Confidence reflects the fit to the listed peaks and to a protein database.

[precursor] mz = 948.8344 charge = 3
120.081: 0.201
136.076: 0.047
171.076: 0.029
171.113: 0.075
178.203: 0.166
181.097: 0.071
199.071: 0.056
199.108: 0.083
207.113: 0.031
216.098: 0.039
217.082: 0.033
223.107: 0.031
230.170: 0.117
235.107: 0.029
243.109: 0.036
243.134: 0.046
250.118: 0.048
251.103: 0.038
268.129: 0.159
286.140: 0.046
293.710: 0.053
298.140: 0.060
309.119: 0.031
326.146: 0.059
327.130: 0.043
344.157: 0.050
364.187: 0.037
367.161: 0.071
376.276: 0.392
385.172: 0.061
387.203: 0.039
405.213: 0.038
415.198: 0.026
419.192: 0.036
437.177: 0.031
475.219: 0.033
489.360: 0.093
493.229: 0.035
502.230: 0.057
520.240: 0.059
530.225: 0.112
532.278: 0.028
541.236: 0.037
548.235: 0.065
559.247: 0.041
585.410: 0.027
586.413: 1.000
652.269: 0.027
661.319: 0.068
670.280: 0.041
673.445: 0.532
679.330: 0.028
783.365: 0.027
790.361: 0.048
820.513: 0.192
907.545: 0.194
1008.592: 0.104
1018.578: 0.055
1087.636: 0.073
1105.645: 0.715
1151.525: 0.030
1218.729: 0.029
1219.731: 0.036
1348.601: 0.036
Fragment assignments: 376.276 = y(1), 489.360 = y(2), 586.413 = y(3), 293.710 = y(3)^2, 673.445 = y(4), 820.513 = y(5), 907.545 = y(6), 1008.592 = y(7), 1105.645 = y(8), 1218.729 = y(9), 217.082 = b(2), 679.330 = b(6), 1151.525 = b(10), 1087.636 = y(8)-H2O, 199.071 = b(2)-H2O, 298.140 = b(3)-H2O, 385.172 = b(4)-H2O, 548.235 = b(5)-H2O, 661.319 = b(6)-H2O, 790.361 = b(7)-H2O, 1348.601 = b(12)-H2O, 171.113 = int(PT-CO), 181.097 = int(PT-H2O), 199.108 = int(PT), 207.113 = int(SF-CO), 216.098 = int(SQ), 223.107 = int(SY-CO), 235.107 = int(SF), 243.109 = int(QN), 243.134 = int(LE), 251.103 = int(SY), 268.129 = int(PTS-H2O), 286.140 = int(PTS), 326.146 = int(SQQ-H2O), 344.157 = int(SQQ), 364.187 = int(SYL), 419.192 = int(SFSP), 493.229 = int(SYLE), 520.240 = int(PTSFS), 120.081 = imm F, 136.076 = imm Y, 230.170 = tag ion, 1219.731 = y(9)+i
Best candidate: ESVSYLESQQNTFLIPTSFSPLK[TMT6plex] (firm, 99%)
Calculated mass: 2843.4796 Da | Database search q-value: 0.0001 | Source protein: Protein NipSnap homolog 3B (Nipsnap3b, Q9CQE1) | Taxon: Mus musculus

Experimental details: Biological source: Mus musculus. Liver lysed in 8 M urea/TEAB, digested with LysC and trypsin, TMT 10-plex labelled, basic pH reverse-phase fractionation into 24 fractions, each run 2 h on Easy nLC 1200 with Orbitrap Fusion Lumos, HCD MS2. Experimental condition: run type: fraction series; material: liver; genotype: Hlcs floxed; time: 24 h fasted; tmt mix: eGFP-injected control and iCre-injected Hlcs liver knockout; fraction: 8. The proteins underwent trypsin digestion. The peptide ions were fragmented by HCD; the mass spectrometer was Orbitrap Fusion Lumos.